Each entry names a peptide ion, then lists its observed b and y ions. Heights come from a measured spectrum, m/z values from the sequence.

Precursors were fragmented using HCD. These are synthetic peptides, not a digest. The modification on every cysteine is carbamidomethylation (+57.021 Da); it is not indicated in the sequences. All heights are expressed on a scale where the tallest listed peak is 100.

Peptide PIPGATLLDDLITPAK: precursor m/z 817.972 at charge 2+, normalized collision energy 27
147.11: 1 = y1
211.14: 8 = b2
315.20: 7 = y3
416.25: 4 = y4
436.26: 2 = b5
642.42: 1 = y6
712.90: 100 = y14(2+)
757.45: 2 = y7
769.45: 3 = y15(2+)
872.47: 5 = y8
985.56: 6 = y9
1098.64: 2 = y10
1106.61: 1 = b11
1199.69: 3 = y11
1270.73: 1 = y12
1327.75: 2 = y13
1424.80: 16 = y14

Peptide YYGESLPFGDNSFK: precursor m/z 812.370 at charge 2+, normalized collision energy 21
147.11: 1 = y1
294.18: 1 = y2
327.13: 17 = b2
381.21: 1 = y3
384.16: 6 = b3
456.22: 1 = y8(2+)
495.26: 2 = y4
512.76: 1 = y9(2+)
513.20: 11 = b4
556.27: 1 = y10(2+)
600.23: 5 = b5
610.28: 1 = y5
620.80: 1 = y11(2+)
649.31: 5 = y12(2+)
667.30: 9 = y6
713.31: 25 = b6
730.84: 5 = y13(2+)
810.37: 1 = b7
814.37: 3 = y7
911.43: 100 = y8
957.44: 1 = b8
1014.46: 1 = b9
1024.51: 9 = y9
1111.54: 16 = y10
1129.48: 1 = b10
1240.58: 3 = y11
1243.53: 1 = b11
1297.61: 23 = y12
1330.56: 1 = b12
1460.67: 1 = y13
1477.63: 1 = b13

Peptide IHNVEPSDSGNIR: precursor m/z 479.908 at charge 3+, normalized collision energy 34
175.12: 83 = y1
251.15: 100 = b2
365.19: 73 = b3
423.21: 38 = y8(2+)
459.27: 51 = y4
464.26: 48 = b4
546.30: 97 = y5
593.30: 66 = b5
594.29: 23 = y11(2+)
632.30: 17 = b12(2+)
661.33: 56 = y6
748.36: 70 = y7
845.41: 35 = y8